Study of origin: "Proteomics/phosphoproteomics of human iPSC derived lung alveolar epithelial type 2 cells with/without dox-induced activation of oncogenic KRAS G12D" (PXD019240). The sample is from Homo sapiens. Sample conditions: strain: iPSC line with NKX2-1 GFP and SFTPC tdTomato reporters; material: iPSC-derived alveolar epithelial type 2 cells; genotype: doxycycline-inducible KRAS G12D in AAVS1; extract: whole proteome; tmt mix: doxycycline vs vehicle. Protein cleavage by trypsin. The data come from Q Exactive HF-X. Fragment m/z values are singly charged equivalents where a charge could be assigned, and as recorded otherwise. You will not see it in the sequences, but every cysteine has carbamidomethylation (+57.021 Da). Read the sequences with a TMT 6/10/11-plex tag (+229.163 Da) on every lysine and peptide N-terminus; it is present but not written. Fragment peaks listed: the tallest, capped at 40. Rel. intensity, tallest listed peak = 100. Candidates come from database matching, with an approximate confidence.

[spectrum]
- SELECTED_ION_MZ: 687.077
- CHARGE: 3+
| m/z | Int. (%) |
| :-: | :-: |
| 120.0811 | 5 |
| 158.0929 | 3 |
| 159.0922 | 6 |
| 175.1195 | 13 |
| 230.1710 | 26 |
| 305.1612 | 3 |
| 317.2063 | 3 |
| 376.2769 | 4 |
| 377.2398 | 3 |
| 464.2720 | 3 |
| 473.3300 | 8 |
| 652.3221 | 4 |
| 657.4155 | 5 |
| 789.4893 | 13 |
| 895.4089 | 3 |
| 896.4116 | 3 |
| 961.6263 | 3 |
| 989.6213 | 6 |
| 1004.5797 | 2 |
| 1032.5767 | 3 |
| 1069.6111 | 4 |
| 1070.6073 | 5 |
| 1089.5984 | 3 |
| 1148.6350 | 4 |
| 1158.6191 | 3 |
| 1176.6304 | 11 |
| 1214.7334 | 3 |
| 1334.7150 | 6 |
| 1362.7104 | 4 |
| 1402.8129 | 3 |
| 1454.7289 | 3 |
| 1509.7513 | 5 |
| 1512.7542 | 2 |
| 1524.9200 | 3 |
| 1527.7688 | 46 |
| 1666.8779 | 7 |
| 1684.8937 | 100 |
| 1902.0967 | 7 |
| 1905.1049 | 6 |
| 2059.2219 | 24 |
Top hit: FSAPKPQTSPSPK
ID confidence: secure
Not ruled out: -
Modifications: only the fixed ones | Elemental formula: C86[13C]12H158N19[15N]3O25 | Calculated mass: 2058.2082 Da | Matched intensity: 27% | From protein: Adenylyl cyclase-associated protein 1 (CAP1, Q01518) | Organism: Homo sapiens | Termini: one end was not made by the enzyme
Peak assignments: 376.2769 = y1 | 473.3300 = y2 | 657.4155 = y4 | 1070.6073 = y8 | 1524.9200 = y10 | 377.2398 = b1 | 464.2720 = b2 | 989.6213 = b5 | 1214.7334 = b7 | 1402.8129 = b9 | 961.6263 = a5 | 2059.2219 = p | 120.0811 = immonium F | 230.1710 = whole tag